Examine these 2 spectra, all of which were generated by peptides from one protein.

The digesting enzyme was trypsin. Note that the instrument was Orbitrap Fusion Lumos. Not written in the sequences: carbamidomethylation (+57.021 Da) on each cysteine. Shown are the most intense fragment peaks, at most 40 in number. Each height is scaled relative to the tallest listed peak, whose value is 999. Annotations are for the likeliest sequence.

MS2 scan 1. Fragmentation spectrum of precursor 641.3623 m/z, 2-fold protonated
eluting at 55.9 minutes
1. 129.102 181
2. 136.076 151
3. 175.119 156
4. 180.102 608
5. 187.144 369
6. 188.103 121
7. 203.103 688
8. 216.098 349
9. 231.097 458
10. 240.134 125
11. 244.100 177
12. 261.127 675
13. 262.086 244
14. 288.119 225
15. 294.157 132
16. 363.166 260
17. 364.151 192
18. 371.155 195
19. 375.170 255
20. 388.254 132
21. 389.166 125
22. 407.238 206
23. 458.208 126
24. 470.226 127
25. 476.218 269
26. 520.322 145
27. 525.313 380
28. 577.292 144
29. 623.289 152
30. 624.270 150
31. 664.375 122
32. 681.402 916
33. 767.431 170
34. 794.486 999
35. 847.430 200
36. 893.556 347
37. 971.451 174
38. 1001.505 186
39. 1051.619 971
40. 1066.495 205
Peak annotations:
m/z 388.254: y3 +LQK
m/z 525.313: y4 +H
m/z 681.402: y6 +GV
m/z 794.486: y7 +L
m/z 893.556: y8 +V
m/z 1051.619: y10 +GT
m/z 231.097: b2 +TE
m/z 288.119: b3 +G
m/z 389.166: b4 +T
m/z 129.102: y1-H2O
m/z 664.375: y6-NH3
m/z 371.155: b4-H2O
m/z 470.226: b5-H2O
m/z 203.103: a2
m/z 294.157: internal GVH
m/z 407.238: internal LGVH
Best match: TEGTVLGVHLQK
Match confidence: firm

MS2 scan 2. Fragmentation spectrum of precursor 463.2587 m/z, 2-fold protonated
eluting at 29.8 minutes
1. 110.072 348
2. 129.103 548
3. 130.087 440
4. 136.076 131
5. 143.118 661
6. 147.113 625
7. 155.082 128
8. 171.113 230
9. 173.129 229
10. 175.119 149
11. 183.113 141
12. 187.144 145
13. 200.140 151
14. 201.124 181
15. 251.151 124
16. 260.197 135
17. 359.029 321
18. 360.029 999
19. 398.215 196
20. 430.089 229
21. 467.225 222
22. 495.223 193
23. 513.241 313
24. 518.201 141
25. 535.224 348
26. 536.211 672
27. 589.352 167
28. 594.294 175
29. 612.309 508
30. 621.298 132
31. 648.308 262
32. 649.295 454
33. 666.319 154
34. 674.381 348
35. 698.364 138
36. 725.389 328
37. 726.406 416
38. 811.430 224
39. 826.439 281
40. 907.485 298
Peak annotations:
m/z 147.113: y1 +K
m/z 260.197: y2 +I
m/z 589.352: y5 +TDL
m/z 726.406: y6 +H
m/z 666.319: b6
m/z 129.103: y1-H2O
m/z 130.087: y1-NH3
m/z 535.224: b5-H2O
m/z 536.211: b5-NH3
m/z 648.308: b6-H2O
m/z 649.295: b6-NH3
m/z 467.225: internal HTDL
m/z 110.072: immonium H
Best match: QAHTDLIK
Match confidence: firm

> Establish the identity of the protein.
Enoyl reductase (ER) domain-containing protein (g.39783, A0A1B6EYR4, Cuerna arida).

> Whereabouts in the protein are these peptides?
TEGTVLGVHLQK (295-306), QAHTDLIK (343-350).

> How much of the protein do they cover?
Coverage 6% (20/363 residues).